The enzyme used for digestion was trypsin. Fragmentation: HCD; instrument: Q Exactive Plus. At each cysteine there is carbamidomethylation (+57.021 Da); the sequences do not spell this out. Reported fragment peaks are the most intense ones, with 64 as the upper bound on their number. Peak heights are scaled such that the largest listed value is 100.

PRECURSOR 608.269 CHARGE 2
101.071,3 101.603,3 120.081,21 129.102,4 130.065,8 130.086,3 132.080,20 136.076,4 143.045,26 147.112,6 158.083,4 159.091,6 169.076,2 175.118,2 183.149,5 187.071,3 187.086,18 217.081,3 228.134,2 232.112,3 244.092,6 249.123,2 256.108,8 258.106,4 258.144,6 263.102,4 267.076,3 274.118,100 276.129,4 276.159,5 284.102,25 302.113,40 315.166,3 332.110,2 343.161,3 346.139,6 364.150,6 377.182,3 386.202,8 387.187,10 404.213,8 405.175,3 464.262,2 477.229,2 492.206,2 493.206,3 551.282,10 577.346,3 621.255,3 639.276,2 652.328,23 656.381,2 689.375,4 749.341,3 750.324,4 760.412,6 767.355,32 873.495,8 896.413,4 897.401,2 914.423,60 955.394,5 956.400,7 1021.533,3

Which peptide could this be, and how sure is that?
DWFDTFQEK - secure

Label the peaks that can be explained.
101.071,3[imm. Q] 101.603,3[unassigned] 120.081,21[imm. F] 129.102,4[y_1-H2O] 130.065,8[unassigned] 130.086,3[y_1-NH3] 132.080,20[unassigned] 136.076,4[unassigned] 143.045,26[unassigned] 147.112,6[y_1] 158.083,4[unassigned] 159.091,6[imm. W] 169.076,2[unassigned] 175.118,2[unassigned] 183.149,5[unassigned] 187.071,3[unassigned] 187.086,18[unassigned] 217.081,3[int DT] 228.134,2[unassigned] 232.112,3[unassigned] 244.092,6[unassigned] 249.123,2[int TF] 256.108,8[unassigned] 258.106,4[int QE] 258.144,6[y_2-H2O] 263.102,4[int FD] 267.076,3[unassigned] 274.118,100[a_2] 276.129,4[unassigned] 276.159,5[unassigned] 284.102,25[b_2-H2O] 302.113,40[b_2] 315.166,3[unassigned] 332.110,2[unassigned] 343.161,3[unassigned] 346.139,6[int FDT-H2O] 364.150,6[int FDT] 377.182,3[int TFQ] 386.202,8[y_3-H2O] 387.187,10[y_3-NH3] 404.213,8[y_3] 405.175,3[int FQE] 464.262,2[unassigned] 477.229,2[unassigned] 492.206,2[int DTFQ] 493.206,3[unassigned] 551.282,10[y_4] 577.346,3[unassigned] 621.255,3[unassigned] 639.276,2[unassigned] 652.328,23[y_5] 656.381,2[unassigned] 689.375,4[unassigned] 749.341,3[y_6-H2O] 750.324,4[y_6-NH3] 760.412,6[unassigned] 767.355,32[y_6] 873.495,8[unassigned] 896.413,4[y_7-H2O] 897.401,2[y_7-NH3] 914.423,60[y_7] 955.394,5[unassigned] 956.400,7[unassigned] 1021.533,3[unassigned]